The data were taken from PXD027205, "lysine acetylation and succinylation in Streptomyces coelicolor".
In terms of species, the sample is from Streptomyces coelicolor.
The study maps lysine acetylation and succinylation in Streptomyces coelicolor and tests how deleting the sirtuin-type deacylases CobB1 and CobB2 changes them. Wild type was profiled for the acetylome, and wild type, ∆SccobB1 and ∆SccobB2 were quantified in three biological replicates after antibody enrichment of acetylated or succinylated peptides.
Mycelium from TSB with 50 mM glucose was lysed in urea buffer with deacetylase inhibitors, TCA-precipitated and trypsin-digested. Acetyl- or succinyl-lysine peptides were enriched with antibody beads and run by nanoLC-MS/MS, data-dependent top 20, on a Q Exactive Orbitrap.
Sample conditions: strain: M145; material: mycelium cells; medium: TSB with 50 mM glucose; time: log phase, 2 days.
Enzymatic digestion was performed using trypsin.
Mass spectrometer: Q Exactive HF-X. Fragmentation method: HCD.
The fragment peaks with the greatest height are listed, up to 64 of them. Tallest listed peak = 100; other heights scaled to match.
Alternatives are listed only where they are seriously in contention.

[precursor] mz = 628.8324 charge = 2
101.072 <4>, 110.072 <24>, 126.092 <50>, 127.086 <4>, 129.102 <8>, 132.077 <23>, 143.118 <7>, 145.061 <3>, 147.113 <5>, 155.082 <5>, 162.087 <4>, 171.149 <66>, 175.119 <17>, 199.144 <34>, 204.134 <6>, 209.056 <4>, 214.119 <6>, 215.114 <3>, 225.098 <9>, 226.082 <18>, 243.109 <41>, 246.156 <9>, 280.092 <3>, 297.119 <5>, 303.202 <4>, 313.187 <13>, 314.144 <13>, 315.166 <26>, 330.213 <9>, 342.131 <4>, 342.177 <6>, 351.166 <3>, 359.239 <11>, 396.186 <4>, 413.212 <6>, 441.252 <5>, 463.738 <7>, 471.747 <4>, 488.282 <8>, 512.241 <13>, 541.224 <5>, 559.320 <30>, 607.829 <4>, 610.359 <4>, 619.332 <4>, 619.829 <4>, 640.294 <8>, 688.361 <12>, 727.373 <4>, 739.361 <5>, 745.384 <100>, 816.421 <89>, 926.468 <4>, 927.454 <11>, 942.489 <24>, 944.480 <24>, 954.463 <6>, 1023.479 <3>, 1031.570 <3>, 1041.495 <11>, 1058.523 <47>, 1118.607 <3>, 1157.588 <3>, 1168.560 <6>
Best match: VVNQAGEAEIAR [0.99]
Modified residues: none; Chemical formula: C52H89N17O19; Monoisotopic mass: 1255.6521 Da; Share of listed intensity explained: 64%; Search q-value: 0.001; Protein: TerD domain-containing protein (SCO2368, Q9KY22); Residues: 131-142; Species: Streptomyces coelicolor; Order not fixed by the main ion series: none
Fragment assignments:
* 101.072 = immonium Q
* 171.149 = a2
* 175.119 = y1
* 199.144 = b2
* 214.119 = int. VN
* 215.114 = int. NQ-CO
* 243.109 = int. NQ
* 246.156 = y2
* 313.187 = b3
* 314.144 = int. NQA
* 342.177 = int. VNQ
* 359.239 = y3
* 413.212 = int. VNQA
* 463.738 = y9-H2O 2+
* 488.282 = y4
* 559.320 = y5
* 619.829 = p-H2O 2+
* 688.361 = y6
* 727.373 = y7-H2O
* 745.384 = y7
* 816.421 = y8
* 926.468 = y9-H2O
* 927.454 = y9-NH3
* 944.480 = y9
* 1041.495 = y10-NH3
* 1058.523 = y10
* 1157.588 = y11